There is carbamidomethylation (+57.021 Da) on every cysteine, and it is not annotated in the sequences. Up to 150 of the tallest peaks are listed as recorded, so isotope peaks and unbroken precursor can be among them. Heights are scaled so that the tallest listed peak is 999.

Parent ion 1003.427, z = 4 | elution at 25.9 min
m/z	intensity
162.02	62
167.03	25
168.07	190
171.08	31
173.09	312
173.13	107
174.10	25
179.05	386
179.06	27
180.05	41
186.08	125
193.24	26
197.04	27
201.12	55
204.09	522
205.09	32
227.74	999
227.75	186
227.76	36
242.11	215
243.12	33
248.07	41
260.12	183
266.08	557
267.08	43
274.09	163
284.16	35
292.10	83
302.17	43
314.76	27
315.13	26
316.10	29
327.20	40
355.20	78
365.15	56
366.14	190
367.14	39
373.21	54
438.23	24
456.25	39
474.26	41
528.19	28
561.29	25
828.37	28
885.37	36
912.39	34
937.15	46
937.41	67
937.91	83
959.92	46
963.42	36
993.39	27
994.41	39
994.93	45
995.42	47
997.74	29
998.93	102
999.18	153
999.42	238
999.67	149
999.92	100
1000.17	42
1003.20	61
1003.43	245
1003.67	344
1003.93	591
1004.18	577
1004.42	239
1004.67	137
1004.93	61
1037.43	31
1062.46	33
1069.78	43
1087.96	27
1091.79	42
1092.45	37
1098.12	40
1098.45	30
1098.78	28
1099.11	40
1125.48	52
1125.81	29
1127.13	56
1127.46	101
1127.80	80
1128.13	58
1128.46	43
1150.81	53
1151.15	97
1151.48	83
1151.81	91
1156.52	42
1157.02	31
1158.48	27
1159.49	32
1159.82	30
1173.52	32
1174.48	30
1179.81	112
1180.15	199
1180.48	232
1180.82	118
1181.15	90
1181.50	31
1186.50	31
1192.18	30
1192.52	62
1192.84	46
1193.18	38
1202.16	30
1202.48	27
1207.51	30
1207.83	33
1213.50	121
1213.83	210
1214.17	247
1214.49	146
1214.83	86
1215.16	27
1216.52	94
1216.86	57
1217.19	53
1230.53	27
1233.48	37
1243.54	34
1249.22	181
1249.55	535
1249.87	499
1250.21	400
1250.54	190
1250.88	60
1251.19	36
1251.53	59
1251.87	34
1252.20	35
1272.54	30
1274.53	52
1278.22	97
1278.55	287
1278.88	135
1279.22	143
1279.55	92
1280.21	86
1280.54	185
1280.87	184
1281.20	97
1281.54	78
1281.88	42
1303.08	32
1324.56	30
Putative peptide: TASLTSASSVDGSRPQPCTHSDSSEGMGQVNHTM[+15.9949]EVSC
Estimated confidence: 0.75
Competing matches: TASLTSASSVDGSRPQPCTHSDSSEGM[+15.9949]GQVNHTMEVSC (prob. 0.15)
Observed mass: 4009.679 Da
Peak identities (first sequence):
173.09 b2+
174.10 b2+ iso1
179.05 y1+
180.05 y1+ iso1
242.11 b3-H2O+
243.12 b3-H2O+ iso1
248.07 y2-H2O+
260.12 b3+
266.08 y2+
267.08 y2+ iso1
284.16 int SLT-H2O
302.17 int SLT
355.20 b4-H2O+
365.15 y3+
373.21 b4+
456.25 b5-H2O+
474.26 b5+
561.29 b6+
997.74 y27+++
998.93 parent-H2O++++
999.18 parent-NH3++++
999.42 parent-NH3++++ iso1
999.67 parent-NH3++++ iso2
999.92 parent-NH3++++ iso3
1003.43 parent++++
1092.45 y9+
1098.12 y30+++
1098.45 y30+++ iso1
1098.78 y30+++ iso2
1099.11 y30+++ iso3
1127.13 y31+++
1127.46 y31+++ iso1
1127.80 y31+++ iso2
1128.13 y31+++ iso3
1150.81 y32+++
1151.15 y32+++ iso1
1151.48 y32+++ iso2
1151.81 y32+++ iso3
1156.52 b23-H2O++
1157.02 b23-H2O++ iso1
1179.81 y33+++
1180.15 y33+++ iso1
1180.48 y33+++ iso2
1180.82 y33+++ iso3
1213.50 y34+++
1213.83 y34+++ iso1
1214.17 y34+++ iso2
1233.48 y22++
1249.22 b36+++
1249.55 b36+++ iso1
1249.87 b36+++ iso2
1250.21 b36+++ iso3
1251.19 y35+++
1251.53 y35+++ iso1
1251.87 y35+++ iso2
1252.20 y35+++ iso3
1278.22 b37+++
1278.55 b37+++ iso1
1278.88 b37+++ iso2
1279.22 b37+++ iso3
1280.21 y36+++
1280.54 y36+++ iso1
1280.87 y36+++ iso2
1281.20 y36+++ iso3

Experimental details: Protease for the digest: trypsin. Fragment ions were generated by HCD.